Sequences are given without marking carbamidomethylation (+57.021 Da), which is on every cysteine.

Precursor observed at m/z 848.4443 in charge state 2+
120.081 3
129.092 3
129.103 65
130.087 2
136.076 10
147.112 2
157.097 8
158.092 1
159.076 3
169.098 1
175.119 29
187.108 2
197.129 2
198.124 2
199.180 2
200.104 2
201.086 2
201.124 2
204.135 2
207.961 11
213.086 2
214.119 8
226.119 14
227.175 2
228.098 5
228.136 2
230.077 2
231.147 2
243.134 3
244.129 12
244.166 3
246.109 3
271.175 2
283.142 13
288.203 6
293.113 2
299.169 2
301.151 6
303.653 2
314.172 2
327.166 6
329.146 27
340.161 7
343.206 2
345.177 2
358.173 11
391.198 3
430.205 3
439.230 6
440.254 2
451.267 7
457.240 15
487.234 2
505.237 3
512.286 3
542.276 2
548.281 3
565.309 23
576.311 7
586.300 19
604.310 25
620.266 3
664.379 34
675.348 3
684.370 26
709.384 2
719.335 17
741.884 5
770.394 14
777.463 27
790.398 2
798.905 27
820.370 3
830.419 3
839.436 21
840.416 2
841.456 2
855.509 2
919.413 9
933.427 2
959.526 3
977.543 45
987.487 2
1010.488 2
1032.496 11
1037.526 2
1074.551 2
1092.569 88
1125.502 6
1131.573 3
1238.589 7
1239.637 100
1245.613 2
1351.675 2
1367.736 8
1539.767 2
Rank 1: VGGDKFDEAIVNYIR - 99%
Modified residues: none
Molecular formula: C76H118N20O24
Explained intensity: 82%
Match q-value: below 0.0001
Observed mass: 1694.874 Da
Ion assignments:
120.081: imm(F)
129.103: a2
136.076: imm(Y)
157.097: b2
158.092: y1-17
175.119: y1
201.086: int EA
214.119: b3
230.077: int GGD
244.129: int DK
271.175: y2-17
288.203: y2
301.151: a4
314.172: int EAI
329.146: b4
358.173: int GGDK
391.198: int DKF
439.230: b5-18
451.267: y3
457.240: b5
548.281: y4-17
565.309: y4
576.311: a6
586.300: b6-18
604.310: b6
664.379: y5
684.370: y11^2
719.335: b7
741.884: y12^2
770.394: y13^2
777.463: y6
790.398: y14-17^2
798.905: y14^2
839.436: parent-18^2
919.413: b9
959.526: y8-18
977.543: y8
1032.496: b10
1074.551: y9-18
1092.569: y9
1131.573: b11
1239.637: y10
1245.613: b12
1367.736: y11

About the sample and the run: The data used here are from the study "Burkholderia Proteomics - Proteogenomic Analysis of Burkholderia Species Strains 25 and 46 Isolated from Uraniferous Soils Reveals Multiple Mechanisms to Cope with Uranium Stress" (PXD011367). The specimen is from Burkholderia sp. H5.7(2011). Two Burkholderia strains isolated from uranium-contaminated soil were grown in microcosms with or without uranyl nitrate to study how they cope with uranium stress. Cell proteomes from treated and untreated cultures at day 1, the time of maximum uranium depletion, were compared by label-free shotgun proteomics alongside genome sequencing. Recorded for this sample: strain: SRS-46; genome: SAMN08567954; material: cells; treatment: untreated (no uranium); dose: 0 µM uranium; time: 1 day; medium: 4 M medium with 0.04% yeast extract. The protein sample was treated with trypsin for digestion. The instrument was Q Exactive.